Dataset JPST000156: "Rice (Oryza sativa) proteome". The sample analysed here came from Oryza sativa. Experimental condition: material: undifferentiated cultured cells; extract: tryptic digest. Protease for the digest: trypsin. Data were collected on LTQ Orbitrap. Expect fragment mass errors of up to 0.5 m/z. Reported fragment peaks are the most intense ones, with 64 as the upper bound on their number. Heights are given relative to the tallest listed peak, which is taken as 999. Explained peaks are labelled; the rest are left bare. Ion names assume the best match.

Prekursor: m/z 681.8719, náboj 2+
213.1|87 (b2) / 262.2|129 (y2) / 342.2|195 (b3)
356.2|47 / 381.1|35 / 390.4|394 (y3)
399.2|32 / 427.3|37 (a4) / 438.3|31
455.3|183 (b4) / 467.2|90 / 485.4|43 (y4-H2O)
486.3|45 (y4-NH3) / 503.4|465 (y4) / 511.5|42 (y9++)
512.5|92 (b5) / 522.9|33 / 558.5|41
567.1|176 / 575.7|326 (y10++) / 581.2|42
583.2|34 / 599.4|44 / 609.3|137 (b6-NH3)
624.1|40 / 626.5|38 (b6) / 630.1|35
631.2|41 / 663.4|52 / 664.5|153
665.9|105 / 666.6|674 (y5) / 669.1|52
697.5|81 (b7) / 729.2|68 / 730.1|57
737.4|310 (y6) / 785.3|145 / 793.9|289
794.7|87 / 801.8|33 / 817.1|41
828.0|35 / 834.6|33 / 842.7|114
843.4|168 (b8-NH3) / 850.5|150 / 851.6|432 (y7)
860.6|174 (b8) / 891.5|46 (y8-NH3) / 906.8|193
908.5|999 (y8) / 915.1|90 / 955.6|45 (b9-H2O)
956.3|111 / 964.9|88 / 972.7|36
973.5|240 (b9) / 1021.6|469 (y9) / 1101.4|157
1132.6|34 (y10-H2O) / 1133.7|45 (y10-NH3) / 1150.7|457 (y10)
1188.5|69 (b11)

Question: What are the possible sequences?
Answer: VIELGNAYIQSR, probability 99%

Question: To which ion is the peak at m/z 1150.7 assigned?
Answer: m/z 1150.7 corresponds to y10, i.e. the last 10 residues (ELGNAYIQSR), charge 1+.

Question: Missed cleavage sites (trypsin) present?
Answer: No.

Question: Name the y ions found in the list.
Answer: y2, y3, y4, y5, y6, y7, y8, y9 and y10.